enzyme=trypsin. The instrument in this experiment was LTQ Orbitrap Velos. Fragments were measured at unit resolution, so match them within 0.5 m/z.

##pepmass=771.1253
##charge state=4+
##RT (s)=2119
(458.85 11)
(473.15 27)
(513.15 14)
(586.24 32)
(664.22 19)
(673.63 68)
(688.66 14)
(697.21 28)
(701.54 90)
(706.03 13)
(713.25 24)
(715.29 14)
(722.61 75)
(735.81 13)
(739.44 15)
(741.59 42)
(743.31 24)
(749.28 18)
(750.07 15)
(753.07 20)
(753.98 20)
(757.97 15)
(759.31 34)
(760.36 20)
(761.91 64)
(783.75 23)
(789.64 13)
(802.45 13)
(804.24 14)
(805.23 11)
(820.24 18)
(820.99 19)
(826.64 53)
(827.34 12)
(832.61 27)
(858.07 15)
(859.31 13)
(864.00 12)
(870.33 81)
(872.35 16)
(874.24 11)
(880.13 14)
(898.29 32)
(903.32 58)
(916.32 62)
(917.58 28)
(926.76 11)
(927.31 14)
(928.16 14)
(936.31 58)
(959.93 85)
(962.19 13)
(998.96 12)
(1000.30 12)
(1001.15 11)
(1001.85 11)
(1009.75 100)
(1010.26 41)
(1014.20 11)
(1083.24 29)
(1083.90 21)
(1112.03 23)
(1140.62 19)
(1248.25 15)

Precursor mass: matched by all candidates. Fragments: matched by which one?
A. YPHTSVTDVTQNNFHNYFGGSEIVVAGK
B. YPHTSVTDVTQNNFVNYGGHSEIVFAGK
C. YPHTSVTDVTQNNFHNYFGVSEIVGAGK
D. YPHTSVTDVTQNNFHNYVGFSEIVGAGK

A: YPHTSVTDVTQNNFHNYFGGSEIVVAGK. Number of matched b and y ions: 26 for A, 10 for B, 22 for C and 15 for D.

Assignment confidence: 99%
Fragment assignments:
1009.75: b17 2+
870.33: y16 2+ or b23 3+
722.61: b18 3+
673.63: b17 3+
916.32: y10
903.32: b24 3+
741.59: b19 3+
586.24: y6
1083.24: b18 2+ or b10-H2O
473.15: y5
1112.03: b19 2+
1140.62: b20 2+
739.44: y14 2+
927.31: y17 2+
715.29: y7
802.45: y8
1000.30: b9
458.85: y10 2+